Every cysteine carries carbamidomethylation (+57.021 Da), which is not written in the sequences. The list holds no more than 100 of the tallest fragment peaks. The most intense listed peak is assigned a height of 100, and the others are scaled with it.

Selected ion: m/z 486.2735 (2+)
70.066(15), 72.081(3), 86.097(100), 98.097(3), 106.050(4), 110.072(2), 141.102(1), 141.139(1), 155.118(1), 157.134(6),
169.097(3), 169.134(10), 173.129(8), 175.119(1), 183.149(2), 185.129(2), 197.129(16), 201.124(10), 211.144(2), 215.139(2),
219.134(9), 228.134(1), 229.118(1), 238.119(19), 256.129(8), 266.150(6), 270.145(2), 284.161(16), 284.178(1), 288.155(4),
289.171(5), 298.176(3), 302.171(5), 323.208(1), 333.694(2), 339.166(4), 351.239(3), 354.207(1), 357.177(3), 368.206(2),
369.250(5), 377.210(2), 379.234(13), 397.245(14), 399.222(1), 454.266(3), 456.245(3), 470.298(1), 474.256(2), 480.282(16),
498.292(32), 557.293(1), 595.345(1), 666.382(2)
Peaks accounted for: 86.097 L/I immonium | 498.292 b5 | 238.119 PAS-H2O internal | 480.282 b5-H2O | 197.129 b2 | 284.161 b3 | 70.066 P immonium | 397.245 b4 | 379.234 b4-H2O | 201.124 y2-H2O | 169.134 a2 | 219.134 y2 | 256.129 PAS internal | 266.150 b3-H2O | 302.171 SIT internal | 369.250 a4 | 106.050 y1 | 288.155 y3-H2O | 456.245 y5-H2O | 169.097 PA internal | 98.097 a1 | 357.177 TPAS internal | 72.081 V immonium | 215.139 IT internal | 270.145 TPA internal | 474.256 y5 | 666.382 b7 | 399.222 SITP internal | 470.298 a5 | 595.345 b6 | 557.293 y6-H2O | 141.102 PA-CO internal
Peptide: (+26)-VASITPASLS (good, 90%)
Modifications: an acetaldehyde adduct on the N-terminus; Error: -1.1 ppm; Protein match: Phycobilisome 32.1 kDa linker polypeptide, phycocyanin-associated, rod 1 (cpcC1, P73203); Taxon: Synechocystis sp.

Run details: The specimen is from Synechocystis sp. PCC 6803 substr. GT-I. Recorded for this sample: strain: PCC 6803 substrain GT-I; material: cells; medium: BG-11; setting: turbidostat photobioreactor, artificial day-night light regime, 7% CO2. Enzymatic digestion was performed using trypsin. Acquisition details: instrument Q Exactive HF, fragmentation HCD.